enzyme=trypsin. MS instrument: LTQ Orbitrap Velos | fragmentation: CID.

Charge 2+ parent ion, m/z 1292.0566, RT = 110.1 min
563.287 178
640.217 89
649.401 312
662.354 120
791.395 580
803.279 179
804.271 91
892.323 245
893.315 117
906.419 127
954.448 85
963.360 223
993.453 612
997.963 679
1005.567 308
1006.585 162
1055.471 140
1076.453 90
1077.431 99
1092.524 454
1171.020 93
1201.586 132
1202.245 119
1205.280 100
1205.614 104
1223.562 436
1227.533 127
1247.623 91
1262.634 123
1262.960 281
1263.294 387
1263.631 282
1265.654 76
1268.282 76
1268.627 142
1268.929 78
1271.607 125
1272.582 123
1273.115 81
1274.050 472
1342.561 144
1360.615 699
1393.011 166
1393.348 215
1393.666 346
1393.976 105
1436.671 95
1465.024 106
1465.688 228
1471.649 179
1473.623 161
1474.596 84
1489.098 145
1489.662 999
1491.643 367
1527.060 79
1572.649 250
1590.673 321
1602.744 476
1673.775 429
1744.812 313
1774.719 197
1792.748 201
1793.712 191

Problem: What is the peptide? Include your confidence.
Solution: ENTEDSYAAIEHMVSN(+0.98)EVAQ(+0.98)CLK (prob. 99%)

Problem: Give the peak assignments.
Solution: y5 (563.287), y6 (662.354), y7 (791.395), b8-H2O (892.323), b8-NH3 (893.315), y8 (906.419), y17^2 (954.448), b9-H2O (963.360), y9 (993.453), y18^2 (997.963), y19^2 (1055.471), b10-H2O (1076.453), b10-NH3 (1077.431), y10 (1092.524), y11 (1223.562), y22^2 (1227.533), b12-H2O (1342.561), y12 (1360.615), y13-H2O (1471.649), b13-NH3 (1474.596), y13 (1489.662), b14-H2O (1572.649), b14 (1590.673), y14 (1602.744), y15 (1673.775), y16 (1744.812), b16-H2O (1774.719), b16 (1792.748)

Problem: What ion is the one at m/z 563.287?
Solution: Peak m/z 563.287 -> y5: the last 5 residues (AQCLK), charge 1+.

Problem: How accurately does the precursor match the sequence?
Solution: Calculation gives m/z 1292.0649, hence an error of -6.4 ppm.